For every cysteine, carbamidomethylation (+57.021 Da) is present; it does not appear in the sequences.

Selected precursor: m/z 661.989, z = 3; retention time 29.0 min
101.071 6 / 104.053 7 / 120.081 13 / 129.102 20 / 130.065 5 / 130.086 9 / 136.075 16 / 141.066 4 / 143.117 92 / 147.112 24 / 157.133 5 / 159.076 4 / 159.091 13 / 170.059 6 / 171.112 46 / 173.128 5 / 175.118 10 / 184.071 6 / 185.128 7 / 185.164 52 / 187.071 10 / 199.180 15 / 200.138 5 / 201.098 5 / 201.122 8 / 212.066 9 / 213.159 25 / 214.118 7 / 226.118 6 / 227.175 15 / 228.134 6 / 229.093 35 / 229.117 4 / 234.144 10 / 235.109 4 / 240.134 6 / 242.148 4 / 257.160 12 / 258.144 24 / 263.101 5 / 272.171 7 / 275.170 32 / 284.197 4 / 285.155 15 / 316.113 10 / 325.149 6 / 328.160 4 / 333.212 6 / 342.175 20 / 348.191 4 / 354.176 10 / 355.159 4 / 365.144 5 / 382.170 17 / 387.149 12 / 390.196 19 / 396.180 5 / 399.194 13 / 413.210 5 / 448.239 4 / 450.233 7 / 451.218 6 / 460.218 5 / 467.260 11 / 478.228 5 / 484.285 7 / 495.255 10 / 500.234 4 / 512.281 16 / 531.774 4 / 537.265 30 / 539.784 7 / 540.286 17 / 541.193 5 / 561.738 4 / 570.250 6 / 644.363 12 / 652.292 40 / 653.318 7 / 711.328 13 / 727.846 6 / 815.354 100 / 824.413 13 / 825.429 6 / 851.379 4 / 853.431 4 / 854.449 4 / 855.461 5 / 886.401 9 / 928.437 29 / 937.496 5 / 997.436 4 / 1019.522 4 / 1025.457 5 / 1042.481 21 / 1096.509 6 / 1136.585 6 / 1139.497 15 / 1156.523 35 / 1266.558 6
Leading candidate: LVADMSSNFCSKPVDVSK
Match confidence: 90%
Share of listed intensity explained: 16%
Observed mass: 1982.945 Da
Order not shown by the fragments: L1-V2, D4-M5, S6-F9, C10-K12, P13-V14
Assigned peaks:
147.11	y1 +K
234.14	y2 +S
333.21	y3 +V
448.24	y4 +D
644.36	y6 +PV
1019.52	y9 +CSK
727.85	y13^2
886.40	y16^2 +ADM
213.16	b2 +LV
284.20	b3 +A
129.10	y1-H2O
130.09	y1-NH3
185.16	a2
104.05	imm(M)
120.08	imm(F)

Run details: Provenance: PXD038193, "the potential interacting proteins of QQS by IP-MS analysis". Source organism: Arabidopsis thaliana. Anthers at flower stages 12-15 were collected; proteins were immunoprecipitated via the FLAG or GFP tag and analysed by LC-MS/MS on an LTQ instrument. Sample details: material: anthers; time: flower stage 12-15; genotype: QQS overexpression (35S:QQS-Flag); extract: anti-FLAG immunoprecipitation. The enzyme used for digestion was trypsin. Spectra were acquired by HCD fragmentation; the instrument was LTQ.